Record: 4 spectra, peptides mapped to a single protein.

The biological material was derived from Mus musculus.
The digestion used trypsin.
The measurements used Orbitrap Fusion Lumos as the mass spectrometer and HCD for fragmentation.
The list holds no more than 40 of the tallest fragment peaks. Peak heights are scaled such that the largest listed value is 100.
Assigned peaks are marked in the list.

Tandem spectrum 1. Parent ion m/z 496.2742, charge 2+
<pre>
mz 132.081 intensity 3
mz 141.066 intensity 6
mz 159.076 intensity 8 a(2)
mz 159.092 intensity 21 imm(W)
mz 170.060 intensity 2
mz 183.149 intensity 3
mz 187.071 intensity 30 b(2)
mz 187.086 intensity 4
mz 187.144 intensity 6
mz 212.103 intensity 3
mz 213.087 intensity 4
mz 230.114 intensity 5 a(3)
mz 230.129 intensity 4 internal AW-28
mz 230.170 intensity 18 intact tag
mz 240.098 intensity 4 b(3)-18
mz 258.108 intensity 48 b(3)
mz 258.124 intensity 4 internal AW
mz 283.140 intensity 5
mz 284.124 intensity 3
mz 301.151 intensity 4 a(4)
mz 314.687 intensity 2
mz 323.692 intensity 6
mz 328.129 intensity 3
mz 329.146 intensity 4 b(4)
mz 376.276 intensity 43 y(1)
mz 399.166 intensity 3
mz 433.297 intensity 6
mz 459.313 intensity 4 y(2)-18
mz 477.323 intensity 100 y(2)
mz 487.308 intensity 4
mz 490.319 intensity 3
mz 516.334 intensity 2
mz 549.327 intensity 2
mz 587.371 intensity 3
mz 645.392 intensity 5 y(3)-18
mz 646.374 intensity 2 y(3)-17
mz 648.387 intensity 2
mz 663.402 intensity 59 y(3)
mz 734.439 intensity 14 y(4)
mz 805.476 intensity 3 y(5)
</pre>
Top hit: ADAAWTK[TMT6plex]
ID confidence: near certain

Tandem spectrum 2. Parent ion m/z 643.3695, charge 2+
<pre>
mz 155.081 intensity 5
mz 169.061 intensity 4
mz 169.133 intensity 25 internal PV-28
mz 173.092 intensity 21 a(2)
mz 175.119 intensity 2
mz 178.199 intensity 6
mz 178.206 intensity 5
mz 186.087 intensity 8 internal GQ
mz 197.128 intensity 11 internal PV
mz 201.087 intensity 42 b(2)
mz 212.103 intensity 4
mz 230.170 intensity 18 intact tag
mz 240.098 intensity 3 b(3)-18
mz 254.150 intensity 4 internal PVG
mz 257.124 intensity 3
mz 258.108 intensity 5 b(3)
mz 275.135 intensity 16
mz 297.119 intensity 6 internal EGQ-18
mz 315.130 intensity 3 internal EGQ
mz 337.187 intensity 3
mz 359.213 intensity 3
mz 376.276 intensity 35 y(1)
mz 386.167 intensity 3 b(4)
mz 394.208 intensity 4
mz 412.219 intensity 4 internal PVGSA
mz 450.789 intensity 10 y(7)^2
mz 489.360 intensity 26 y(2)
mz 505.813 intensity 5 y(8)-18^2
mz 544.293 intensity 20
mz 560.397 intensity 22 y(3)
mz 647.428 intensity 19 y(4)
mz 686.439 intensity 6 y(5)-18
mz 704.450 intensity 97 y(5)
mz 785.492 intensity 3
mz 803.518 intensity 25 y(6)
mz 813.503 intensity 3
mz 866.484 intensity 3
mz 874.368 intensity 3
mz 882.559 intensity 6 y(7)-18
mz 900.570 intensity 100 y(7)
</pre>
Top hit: AEGQPVGSALK[TMT6plex]
ID confidence: near certain

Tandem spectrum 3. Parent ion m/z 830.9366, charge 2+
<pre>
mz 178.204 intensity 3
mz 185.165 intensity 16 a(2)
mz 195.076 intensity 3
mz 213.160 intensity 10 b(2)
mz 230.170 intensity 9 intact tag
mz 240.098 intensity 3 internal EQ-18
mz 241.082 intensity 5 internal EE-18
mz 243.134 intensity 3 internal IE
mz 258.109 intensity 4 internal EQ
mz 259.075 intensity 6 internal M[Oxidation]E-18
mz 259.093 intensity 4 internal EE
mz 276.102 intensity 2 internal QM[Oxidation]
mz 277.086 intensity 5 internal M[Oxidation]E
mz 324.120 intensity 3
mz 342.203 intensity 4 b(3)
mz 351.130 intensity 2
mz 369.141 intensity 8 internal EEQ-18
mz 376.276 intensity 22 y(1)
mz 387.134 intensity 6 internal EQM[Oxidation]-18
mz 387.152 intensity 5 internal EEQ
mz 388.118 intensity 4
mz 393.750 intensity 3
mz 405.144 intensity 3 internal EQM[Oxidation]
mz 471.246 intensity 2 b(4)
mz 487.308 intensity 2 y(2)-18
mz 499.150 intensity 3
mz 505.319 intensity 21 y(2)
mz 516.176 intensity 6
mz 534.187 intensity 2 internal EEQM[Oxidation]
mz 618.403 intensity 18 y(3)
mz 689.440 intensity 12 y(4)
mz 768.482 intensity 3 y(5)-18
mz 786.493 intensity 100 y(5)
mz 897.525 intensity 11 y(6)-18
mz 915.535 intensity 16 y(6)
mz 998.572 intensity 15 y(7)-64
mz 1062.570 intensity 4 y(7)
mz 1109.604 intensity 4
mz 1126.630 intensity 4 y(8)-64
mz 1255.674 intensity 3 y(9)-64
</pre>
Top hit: VIEEQM[Oxidation]EPALEK[TMT6plex]
ID confidence: near certain

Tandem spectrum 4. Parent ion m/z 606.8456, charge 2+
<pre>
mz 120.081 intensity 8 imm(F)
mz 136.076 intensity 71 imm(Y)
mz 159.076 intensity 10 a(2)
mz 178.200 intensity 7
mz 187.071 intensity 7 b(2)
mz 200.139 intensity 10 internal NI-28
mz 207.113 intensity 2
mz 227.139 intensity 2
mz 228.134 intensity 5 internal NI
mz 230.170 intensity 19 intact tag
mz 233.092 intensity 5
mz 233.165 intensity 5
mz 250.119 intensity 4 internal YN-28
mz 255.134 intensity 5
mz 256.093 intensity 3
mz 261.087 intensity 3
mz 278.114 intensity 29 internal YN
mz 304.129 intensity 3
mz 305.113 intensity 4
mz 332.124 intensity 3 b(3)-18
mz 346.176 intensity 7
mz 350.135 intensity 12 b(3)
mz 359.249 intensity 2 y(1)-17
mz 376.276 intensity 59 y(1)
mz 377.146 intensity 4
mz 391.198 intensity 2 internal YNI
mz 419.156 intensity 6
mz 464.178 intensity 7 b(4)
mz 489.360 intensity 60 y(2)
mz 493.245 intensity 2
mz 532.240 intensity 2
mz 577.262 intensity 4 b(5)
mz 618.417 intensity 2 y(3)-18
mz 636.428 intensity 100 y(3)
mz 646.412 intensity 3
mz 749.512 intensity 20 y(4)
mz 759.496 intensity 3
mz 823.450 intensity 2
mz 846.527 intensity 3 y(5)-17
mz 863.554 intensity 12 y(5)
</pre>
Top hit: DAYNIFLK[TMT6plex]
ID confidence: near certain

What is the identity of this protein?
Leucine-rich PPR motif-containing protein, mitochondrial (Lrpprc, Q6PB66).

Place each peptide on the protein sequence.
AEGQPVGSALK (672-682), ADAAWTK (973-979), DAYNIFLK (1049-1056), VIEEQMEPALEK (1223-1234).

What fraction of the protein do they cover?
Residues covered: 38; residues in the protein: 1392; coverage: 3%.